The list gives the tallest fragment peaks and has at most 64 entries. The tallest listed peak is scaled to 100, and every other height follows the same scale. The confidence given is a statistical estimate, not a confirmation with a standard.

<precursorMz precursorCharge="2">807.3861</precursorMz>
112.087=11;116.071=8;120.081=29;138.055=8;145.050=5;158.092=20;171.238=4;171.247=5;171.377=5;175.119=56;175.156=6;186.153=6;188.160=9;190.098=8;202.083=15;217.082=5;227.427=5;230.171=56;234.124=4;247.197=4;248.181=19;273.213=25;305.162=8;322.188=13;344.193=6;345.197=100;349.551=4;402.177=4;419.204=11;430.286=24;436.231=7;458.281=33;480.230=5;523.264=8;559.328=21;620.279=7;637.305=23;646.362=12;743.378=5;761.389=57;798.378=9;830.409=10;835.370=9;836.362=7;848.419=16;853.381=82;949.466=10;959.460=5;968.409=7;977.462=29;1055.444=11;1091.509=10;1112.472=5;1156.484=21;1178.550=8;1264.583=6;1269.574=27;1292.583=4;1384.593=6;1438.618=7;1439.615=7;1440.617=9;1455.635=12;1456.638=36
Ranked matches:
* [TMT6plex]-DITSDSENSNFR: almost certain, 99%
Molecular formula: C63[13C]4H105N18[15N]O27 | Monoisotopic mass: 1612.7532 Da | Bonds covered: 11 of 11 | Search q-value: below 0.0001 | Protein: Tumor necrosis factor receptor superfamily member 6 (FAS, P25445) | Protein positions: 317-328 | Measured neutral mass: 1612.758 Da | Stretches of unproven order: none
Matched peaks:
y1 175.119
y2 322.188
y3 436.231
y4 523.264
y5 637.305
y7 853.381
y8 968.409
y9 1055.444
y10 1156.484
y11 1269.574
b1 345.197
b2 458.281
b3 559.328
b4 646.362
b5 761.389
b6 848.419
b7 977.462
b8 1091.509
b9 1178.550
b10 1292.583
y1-NH3 158.092
y2-NH3 305.162
y3-NH3 419.204
y5-NH3 620.279
y7-H2O 835.370
y7-NH3 836.362
b5-H2O 743.378
b6-H2O 830.409
b7-H2O 959.460
a2 430.286
a7 949.466
a10 1264.583
prec-H2O 2+ 798.378
int. NS 202.083
int. SE 217.082
Imm-R-NH3 112.087
Imm-F 120.081
intact tag 230.171

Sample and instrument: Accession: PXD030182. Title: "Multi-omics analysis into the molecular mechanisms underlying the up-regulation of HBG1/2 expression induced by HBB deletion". Sample from Homo sapiens. Sample details: strain: HUDEP2; material: cells; mixed conditions: wild type and HBB knockout. Proteins were proteolysed with trypsin. Spectra were recorded on LTQ Orbitrap using HCD fragmentation.